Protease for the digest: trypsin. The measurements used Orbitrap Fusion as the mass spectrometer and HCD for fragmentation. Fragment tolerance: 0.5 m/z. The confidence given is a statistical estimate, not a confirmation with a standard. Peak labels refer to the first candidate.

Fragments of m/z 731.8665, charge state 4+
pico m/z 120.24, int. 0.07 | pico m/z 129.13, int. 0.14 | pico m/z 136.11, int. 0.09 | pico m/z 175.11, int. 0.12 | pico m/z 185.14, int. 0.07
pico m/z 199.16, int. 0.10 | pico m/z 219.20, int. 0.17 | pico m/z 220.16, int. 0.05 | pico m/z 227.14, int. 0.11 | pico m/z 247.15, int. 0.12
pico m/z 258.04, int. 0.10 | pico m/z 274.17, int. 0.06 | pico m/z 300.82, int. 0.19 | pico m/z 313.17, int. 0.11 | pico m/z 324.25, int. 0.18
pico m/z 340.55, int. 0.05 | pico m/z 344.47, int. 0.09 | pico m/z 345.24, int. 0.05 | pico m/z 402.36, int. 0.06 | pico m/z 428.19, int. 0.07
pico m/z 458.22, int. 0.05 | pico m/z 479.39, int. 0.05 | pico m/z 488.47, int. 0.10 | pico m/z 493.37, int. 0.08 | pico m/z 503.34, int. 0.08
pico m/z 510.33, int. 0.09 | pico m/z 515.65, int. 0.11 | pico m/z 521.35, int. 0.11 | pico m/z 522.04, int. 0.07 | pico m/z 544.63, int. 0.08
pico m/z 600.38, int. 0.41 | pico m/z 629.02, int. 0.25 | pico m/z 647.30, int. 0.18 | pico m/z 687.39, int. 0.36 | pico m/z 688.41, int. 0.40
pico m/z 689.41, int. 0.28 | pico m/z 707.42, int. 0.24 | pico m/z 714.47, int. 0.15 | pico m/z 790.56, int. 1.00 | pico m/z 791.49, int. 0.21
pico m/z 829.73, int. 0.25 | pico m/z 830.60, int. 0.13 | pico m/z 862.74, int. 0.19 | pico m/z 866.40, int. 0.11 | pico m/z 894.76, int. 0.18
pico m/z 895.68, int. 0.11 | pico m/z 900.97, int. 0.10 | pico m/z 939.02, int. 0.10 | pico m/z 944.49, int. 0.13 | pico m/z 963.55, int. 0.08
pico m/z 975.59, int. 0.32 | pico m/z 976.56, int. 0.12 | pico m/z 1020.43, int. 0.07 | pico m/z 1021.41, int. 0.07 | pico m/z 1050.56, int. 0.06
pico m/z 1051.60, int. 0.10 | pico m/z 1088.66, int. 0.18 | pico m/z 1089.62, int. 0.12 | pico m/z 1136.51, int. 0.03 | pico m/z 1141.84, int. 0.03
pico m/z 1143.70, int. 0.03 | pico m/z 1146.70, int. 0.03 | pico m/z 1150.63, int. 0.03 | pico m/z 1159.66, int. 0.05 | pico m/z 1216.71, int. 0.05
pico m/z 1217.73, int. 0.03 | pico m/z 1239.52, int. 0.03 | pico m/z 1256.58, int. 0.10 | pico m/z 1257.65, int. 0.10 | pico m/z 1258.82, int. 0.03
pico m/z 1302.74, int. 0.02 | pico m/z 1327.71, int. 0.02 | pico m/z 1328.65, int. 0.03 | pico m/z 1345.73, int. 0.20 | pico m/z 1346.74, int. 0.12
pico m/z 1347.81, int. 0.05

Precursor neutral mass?
2923.437 Da; that is (m/z − 1.00728) times 4.

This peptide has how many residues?
Peptide length = 27 residues.

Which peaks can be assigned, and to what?
175.11  y1
274.17  y2
402.36  y3
503.34  y4
600.38  y5
300.82  y5^2+
714.47  y6
944.49  y8
1159.66  y10
1256.58  y11
629.02  y11^2+
790.56  y14^2+
493.37  b4
247.15  b4^2+
707.42  b6
488.47  b10^2+
1088.66  b11
1345.73  b13
1239.52  y11-NH3
1327.71  b13-H2O
975.59  b10 or y17^2+
1089.62  b11 isotope
1257.65  y11 isotope
1346.74  b13 isotope

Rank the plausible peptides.
- ELLHITPGGGLQEPPEPSQDDNPTQVR | 0.99

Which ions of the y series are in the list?
y1, y2, y3, y4, y5, y6, y8, y10, y11 and y14.

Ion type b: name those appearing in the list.
b4, b6, b10, b11 and b13.